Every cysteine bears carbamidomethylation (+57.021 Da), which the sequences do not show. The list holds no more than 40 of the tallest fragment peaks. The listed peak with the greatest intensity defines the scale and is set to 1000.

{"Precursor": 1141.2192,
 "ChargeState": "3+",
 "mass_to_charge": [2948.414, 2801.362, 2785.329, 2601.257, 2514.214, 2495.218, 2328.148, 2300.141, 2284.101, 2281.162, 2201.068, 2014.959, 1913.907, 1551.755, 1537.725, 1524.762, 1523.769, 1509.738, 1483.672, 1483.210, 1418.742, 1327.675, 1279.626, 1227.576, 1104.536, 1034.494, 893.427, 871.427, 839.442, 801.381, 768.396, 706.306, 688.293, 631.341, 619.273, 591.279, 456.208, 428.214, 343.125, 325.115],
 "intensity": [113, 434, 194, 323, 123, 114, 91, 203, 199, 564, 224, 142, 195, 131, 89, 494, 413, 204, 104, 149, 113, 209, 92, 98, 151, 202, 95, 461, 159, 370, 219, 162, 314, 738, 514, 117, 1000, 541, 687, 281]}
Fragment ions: no assignments
Putative IDs: no confident match
Precursor neutral mass: 3420.636 Da

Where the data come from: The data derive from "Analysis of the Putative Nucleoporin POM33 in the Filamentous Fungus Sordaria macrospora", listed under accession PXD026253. Sample origin: Sordaria macrospora. Protein digestion was performed with trypsin. Measured on Q Exactive HF. Where isotope peaks gave a fragment's charge, it was converted to its singly charged m/z.